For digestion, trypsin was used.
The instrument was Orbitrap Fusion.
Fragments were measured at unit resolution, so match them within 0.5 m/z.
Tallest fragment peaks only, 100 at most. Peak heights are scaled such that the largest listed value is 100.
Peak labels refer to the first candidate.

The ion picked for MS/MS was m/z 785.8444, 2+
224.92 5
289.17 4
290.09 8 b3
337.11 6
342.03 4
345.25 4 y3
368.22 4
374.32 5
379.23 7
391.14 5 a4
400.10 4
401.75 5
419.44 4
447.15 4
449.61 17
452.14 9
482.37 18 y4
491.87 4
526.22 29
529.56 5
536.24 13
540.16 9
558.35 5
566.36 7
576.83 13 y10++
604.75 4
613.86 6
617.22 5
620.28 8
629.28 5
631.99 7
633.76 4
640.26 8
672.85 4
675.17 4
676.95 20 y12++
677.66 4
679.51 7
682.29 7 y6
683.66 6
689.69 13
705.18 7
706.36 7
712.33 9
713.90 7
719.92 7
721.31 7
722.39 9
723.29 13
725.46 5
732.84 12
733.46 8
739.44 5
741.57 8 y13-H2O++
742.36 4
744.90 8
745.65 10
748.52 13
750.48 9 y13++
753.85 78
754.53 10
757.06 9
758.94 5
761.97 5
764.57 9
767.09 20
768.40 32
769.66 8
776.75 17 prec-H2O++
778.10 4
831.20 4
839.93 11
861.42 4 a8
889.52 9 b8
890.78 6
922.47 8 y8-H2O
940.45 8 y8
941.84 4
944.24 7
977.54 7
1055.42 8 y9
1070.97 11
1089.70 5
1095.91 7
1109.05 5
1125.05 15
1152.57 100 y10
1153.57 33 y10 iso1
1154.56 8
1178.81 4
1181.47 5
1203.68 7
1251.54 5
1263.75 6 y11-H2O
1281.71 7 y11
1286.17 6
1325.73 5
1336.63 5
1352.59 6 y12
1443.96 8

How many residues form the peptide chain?
14 residues long.

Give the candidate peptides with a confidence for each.
AM(ox)AEPDEEAEHGLR (99%)